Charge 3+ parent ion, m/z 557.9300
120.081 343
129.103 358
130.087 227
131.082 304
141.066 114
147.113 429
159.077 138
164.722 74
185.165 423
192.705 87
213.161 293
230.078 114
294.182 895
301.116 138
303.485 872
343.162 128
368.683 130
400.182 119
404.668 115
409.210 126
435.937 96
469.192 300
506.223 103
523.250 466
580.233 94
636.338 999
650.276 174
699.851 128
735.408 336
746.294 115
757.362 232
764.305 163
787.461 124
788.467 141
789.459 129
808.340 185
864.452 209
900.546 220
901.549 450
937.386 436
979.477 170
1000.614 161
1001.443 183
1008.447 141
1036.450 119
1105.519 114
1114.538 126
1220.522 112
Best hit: GTDGQVIDEVINDFK + a sodium ion in place of a proton (+21.982 Da) (site open)
Confidence: high
Alternative assignments: none in contention
What each peak is: 147.113 (y1 +K); 294.182 (y2 +F); 409.210 (y3 +D); 523.250 (y4 +N); 636.338 (y5 +I); 735.408 (y6 +V); 864.452 (y7 +E); 1001.443 (y8 +D(na)); 1114.538 (y9 +I); 699.851 (y12^2 +GQV); 757.362 (y13^2 +D); 159.077 (b2 +GT); 808.340 (b8); 937.386 (b9 +E); 1036.450 (b10 +V); 129.103 (y1-H2O); 130.087 (y1-NH3); 506.223 (y4-NH3); 141.066 (b2-H2O); 131.082 (a2); 185.165 (internal VI-CO); 213.161 (internal VI); 230.078 (internal ND); 301.116 (internal DGQ); 343.162 (internal IND); 400.182 (internal DGQV); 120.081 (immonium F)

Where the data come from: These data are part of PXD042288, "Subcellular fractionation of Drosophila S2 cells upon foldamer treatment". Sample source (organism): Drosophila melanogaster. The study examines how synthetic foldamers that mimic double-stranded DNA affect the chromatin-bound proteome, with a focus on interference with the origin recognition complex. Drosophila cells were grown with 10 µM foldamer or without foldamer for 48 h, then separated into subcellular fractions for proteomic comparison. Sample conditions: material: cultured cells; medium: Schneider's Drosophila medium; time: 48 h. The digestion used trypsin. Acquisition: HCD on Q Exactive HF.